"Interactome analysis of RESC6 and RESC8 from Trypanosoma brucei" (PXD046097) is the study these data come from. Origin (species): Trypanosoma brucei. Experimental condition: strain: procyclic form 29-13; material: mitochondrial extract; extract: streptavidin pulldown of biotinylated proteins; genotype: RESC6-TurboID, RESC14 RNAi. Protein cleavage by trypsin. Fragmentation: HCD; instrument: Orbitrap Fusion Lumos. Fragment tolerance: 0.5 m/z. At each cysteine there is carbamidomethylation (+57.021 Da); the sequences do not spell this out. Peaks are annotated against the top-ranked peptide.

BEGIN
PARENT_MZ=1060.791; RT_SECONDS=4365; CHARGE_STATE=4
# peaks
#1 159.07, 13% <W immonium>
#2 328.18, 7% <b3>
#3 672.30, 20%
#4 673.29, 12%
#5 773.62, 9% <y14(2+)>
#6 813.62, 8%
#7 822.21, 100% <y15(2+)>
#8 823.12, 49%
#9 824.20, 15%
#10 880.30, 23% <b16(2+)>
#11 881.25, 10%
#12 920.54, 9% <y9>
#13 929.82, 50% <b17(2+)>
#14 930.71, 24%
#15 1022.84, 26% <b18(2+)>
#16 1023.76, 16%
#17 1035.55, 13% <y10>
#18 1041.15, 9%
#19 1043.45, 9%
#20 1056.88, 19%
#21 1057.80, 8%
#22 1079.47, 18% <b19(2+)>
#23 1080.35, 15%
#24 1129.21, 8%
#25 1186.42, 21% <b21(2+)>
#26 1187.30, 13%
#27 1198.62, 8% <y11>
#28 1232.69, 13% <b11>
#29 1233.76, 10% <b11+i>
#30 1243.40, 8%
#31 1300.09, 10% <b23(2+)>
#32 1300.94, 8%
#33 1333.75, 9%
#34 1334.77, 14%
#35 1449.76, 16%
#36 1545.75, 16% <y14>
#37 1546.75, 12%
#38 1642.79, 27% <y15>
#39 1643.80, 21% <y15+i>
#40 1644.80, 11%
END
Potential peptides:
#1 TLLEEKPQGHVPCGVIVWLVDINPPSYYDSESNIAGSR, 90%
Modified residues: only the fixed ones; Calculated mass: 4239.0947 Da; Explained intensity: 56%; Cleavages seen: 12 of 37; Residues whose order the peaks leave open: T1-L3, E4-V11, P12-I16, V20-D21, I22-N23, P25-Y27, S30-R38